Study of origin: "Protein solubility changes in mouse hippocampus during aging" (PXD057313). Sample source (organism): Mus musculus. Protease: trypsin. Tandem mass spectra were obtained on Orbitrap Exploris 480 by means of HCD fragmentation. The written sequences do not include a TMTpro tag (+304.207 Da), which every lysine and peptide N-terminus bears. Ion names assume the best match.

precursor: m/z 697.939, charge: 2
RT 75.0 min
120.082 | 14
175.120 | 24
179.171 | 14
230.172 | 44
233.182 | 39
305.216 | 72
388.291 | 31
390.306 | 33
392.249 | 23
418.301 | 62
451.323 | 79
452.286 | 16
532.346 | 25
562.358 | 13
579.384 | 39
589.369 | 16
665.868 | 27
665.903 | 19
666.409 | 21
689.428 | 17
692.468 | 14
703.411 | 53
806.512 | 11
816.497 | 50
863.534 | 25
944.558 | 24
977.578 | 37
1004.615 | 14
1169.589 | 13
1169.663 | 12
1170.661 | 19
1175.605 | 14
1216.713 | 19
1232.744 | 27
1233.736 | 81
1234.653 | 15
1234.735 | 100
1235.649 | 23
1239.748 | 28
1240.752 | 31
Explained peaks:
ion	m/z
tag ion	305.216
a_1+	390.306
b_1+	418.301
y_1+	451.323
b_2+	532.346
y_2-NH3+	562.358
y_2+	579.384
b_3+	589.369
p-NH3++	689.428
y_3+	692.468
b_4+	703.411
y_4+	806.512
b_5+	816.497
y_5+	863.534
b_6+	944.558
y_6+	977.578
Best hit: INGNIQK [confident, 99%]
PTMs: only the fixed ones
Molecular formula: C49[13C]14H109N13[15N]4O17
Calculated mass: 1393.8538 Da
Bond coverage: 6 of 6
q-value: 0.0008
Protein: MAM domain-containing glycosylphosphatidylinositol anchor protein 2 (Mdga2, P60755)
Location: 690-696
Protein's organism: Mus musculus
Order taken from the database: none